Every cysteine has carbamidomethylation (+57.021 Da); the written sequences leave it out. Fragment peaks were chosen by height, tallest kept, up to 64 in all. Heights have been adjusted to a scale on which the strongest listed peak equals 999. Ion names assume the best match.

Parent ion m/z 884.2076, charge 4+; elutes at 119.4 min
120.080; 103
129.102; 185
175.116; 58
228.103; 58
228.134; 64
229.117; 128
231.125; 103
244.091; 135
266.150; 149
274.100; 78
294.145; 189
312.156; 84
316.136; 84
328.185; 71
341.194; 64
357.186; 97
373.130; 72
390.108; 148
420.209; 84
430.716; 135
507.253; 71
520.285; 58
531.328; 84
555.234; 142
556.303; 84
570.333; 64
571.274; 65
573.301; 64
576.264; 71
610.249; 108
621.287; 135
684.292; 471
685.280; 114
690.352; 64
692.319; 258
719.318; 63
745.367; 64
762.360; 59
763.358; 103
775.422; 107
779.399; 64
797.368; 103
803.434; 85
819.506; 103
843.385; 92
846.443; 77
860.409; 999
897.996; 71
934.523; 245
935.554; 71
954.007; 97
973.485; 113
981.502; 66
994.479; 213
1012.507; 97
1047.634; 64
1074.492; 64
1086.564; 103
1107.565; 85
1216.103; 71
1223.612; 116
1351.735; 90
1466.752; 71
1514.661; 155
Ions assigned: y9 (860.409), b6 (684.292), y7 (692.319), b9-18 (994.479), b3-18 (294.145), y1-18 (129.102), b13 (1514.661), int CND (390.108), b5 (555.234), int EN (244.091), y9(2+) (430.716), y6 (621.287), int VE (229.117), y10 (973.485), y8 (763.358), b7 (797.368), y11 (1086.564), b9 (1012.507), y18(2+) (954.007), y9-17 (843.385), y13 (1351.735), b10-18 (1107.565), b3 (312.156), y4 (420.209), b21-17(2+) (1216.103), int LDV (328.185), y14 (1466.752)
Peptide candidates:
  (pyro)-QTVENELKSICNDILDVLDKHLIPAANSGESK (probable)
PTMs: cyclisation to pyroglutamate on the N-terminus; Molecular formula: C151H249N41O54S; Monoisotopic mass: 3532.7719 Da; Precursor error: +8.3 ppm; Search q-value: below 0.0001; Precursor neutral mass: 3532.801 Da; Stretches of unproven order: Q1-V3, E4-N5, K8-S9, I10-D13, L15-L18, K20-H21, N27-S28, G29-K32

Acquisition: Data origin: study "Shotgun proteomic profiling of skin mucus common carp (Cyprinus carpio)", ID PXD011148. The sample material stems from Cyprinus carpio. Sample conditions: material: skin mucus; treatment: Ichthyophthirius multifiliis exposure by cohabitation; time: 1 day post-exposure; group: exposed 1 day. Digested with trypsin. Measured on TripleTOF 5600.